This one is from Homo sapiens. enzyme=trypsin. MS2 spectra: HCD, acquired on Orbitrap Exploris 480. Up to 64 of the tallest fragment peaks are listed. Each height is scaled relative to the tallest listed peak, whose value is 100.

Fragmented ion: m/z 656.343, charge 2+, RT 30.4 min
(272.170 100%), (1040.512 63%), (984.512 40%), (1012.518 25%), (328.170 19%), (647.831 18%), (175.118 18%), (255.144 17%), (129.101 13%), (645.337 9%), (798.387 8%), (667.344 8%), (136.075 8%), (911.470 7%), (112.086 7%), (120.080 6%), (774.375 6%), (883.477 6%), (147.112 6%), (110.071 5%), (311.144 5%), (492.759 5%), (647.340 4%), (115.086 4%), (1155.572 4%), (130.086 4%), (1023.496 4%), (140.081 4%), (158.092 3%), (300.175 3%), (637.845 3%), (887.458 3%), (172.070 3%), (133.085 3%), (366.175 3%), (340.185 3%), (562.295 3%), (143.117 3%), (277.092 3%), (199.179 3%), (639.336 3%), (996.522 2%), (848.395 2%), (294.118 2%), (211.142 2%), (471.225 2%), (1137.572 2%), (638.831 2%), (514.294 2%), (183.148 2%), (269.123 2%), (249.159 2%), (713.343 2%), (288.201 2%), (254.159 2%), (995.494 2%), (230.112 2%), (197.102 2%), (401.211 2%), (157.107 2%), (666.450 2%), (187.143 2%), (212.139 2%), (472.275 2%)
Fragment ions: 175.12 (y1) | 272.17 (y2) | 401.21 (y3) | 514.29 (y4) | 645.34 (y5) | 774.38 (y6) | 887.46 (y7) | 984.51 (y8) | 492.76 (y8 2+) | 172.07 (b2) | 328.17 (b3) | 667.34 (b6) | 798.39 (b7) | 911.47 (b8) | 1040.51 (b9) | 1137.57 (b10) | 157.11 (y1-H2O) | 158.09 (y1-NH3) | 254.16 (y2-H2O) | 255.14 (y2-NH3) | 562.30 (y9-NH3 2+) | 311.14 (b3-NH3) | 300.18 (a3) | 883.48 (a8) | 1012.52 (a9) | 647.34 (precursor-H2O 2+) | 647.83 (precursor-NH3 2+) | 183.15 (internal-PL-CO) | 211.14 (internal-PL) | 340.19 (internal-PLE) | 471.23 (internal-PLEM) | 112.09 (Imm-R-NH3)
Proposed sequence: NGRPLEMIEPR
Confidence: high
Mods: none; Formula: C55H94N18O17S; Monoisotopic mass: 1310.6765 Da; Matched intensity: 79%; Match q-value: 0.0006; Protein: Small ribosomal subunit protein uS9 (RPS16, P62249); Organism: Homo sapiens